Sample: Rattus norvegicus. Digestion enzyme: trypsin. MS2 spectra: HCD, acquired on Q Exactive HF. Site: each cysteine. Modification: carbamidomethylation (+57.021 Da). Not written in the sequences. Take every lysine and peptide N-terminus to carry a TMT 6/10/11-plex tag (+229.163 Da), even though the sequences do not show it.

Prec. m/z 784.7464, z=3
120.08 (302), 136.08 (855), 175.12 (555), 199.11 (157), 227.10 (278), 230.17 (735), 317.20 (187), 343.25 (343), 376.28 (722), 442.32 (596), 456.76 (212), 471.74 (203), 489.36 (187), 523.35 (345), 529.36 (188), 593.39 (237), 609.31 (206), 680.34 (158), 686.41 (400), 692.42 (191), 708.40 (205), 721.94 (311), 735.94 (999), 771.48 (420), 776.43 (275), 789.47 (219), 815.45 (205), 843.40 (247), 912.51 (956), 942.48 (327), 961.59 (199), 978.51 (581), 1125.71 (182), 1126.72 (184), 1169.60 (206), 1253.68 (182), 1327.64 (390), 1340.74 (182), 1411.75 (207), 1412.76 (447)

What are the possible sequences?
VISYGNDYADLPEYFK (98%)

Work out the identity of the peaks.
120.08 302 Imm-F
136.08 855 Imm-Y
175.12 555 ?
199.11 157 PE-CO internal
227.10 278 PE internal
230.17 735 cleaved tag
317.20 187 ?
343.25 343 ?
376.28 722 y1
442.32 596 b2
456.76 212 y5²⁺
471.74 203 ?
489.36 187 ?
523.35 345 y2
529.36 188 b3
593.39 237 ?
609.31 206 ?
680.34 158 ?
686.41 400 y3
692.42 191 b4
708.40 205 ?
721.94 311 ?
735.94 999 ?
771.48 420 ?
776.43 275 ?
789.47 219 ?
815.45 205 y4
843.40 247 ?
912.51 956 y5
942.48 327 ?
961.59 199 ?
978.51 581 b7
1125.71 182 ?
1126.72 184 ?
1169.60 206 ?
1253.68 182 ?
1327.64 390 b10
1340.74 182 ?
1411.75 207 ?
1412.76 447 ?
Probable second peptide in the scan: SYEAYVLNIIR/2 at m/z 785.45, with 175.12 is y1, 609.31 is b3, 680.34 is b4, 942.48 is b6, 961.59 is y8, 1169.60 is b8